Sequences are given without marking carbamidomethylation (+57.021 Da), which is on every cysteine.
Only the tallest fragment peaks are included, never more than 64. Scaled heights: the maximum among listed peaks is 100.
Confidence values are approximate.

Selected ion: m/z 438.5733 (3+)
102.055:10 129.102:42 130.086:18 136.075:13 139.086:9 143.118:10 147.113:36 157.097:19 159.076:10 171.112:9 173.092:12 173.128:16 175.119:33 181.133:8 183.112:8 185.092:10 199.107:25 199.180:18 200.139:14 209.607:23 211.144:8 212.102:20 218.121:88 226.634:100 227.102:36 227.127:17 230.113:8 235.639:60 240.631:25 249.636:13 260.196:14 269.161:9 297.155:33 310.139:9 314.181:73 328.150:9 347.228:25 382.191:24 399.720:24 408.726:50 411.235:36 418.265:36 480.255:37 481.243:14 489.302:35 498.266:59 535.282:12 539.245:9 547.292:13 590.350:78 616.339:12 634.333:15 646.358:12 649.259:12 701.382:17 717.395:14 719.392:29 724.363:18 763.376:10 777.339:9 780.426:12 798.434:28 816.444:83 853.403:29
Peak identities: 147.113 [y(1) +K], 260.196 [y(2) +L], 347.228 [y(3) +S], 418.265 [y(4) +A], 489.302 [y(5) +A], 590.350 [y(6) +T], 719.392 [y(7) +E], 816.444 [y(8) +P], 408.726 [y(8)^2], 200.139 [b(2) +KA], 314.181 [b(3) +N], 411.235 [b(4) +P], 498.266 [b(5) +S], 249.636 [b(5)^2], 724.363 [b(7) +PE], 129.102 [y(1)-H2O], 130.086 [y(1)-NH3], 701.382 [y(7)-H2O], 798.434 [y(8)-H2O], 399.720 [y(8)-H2O^2], 183.112 [b(2)-NH3], 297.155 [b(3)-NH3], 480.255 [b(5)-H2O], 481.243 [b(5)-NH3], 240.631 [b(5)-H2O^2], 157.097 [internal PS-CO], 159.076 [internal AS], 173.092 [internal TA], 185.092 [internal PS], 199.107 [internal PE-CO], 212.102 [internal NP], 227.102 [internal PE], 230.113 [internal AAS], 310.139 [internal PET-H2O], 328.150 [internal PET], 102.055 [immonium E]
Peptide call: KANPSPETAASLK, 99%
Molecular formula: C56H96N16O20; Precursor mass error: -0.5 ppm; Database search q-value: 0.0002; Protein match: 26S proteasome regulatory subunit RPN7 (AXG93_2018s1130, A0A176WFP0); Location: 26-38; Taxon: Marchantia polymorpha; Precursor neutral mass: 1312.698 Da

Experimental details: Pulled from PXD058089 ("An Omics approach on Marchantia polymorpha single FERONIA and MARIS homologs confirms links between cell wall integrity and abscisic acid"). Material from Marchantia polymorpha was analysed. Recorded for this sample: run type: fraction series; material: thallus with rhizoids; pooled conditions: Tak-1, Tak-2, Mpfer-1, Mpmri-1; extract: strong cation exchange fractionation; fraction: SCX fraction 6. Enzymatic digestion was performed using trypsin. Data were collected with HCD fragmentation on Q Exactive Plus.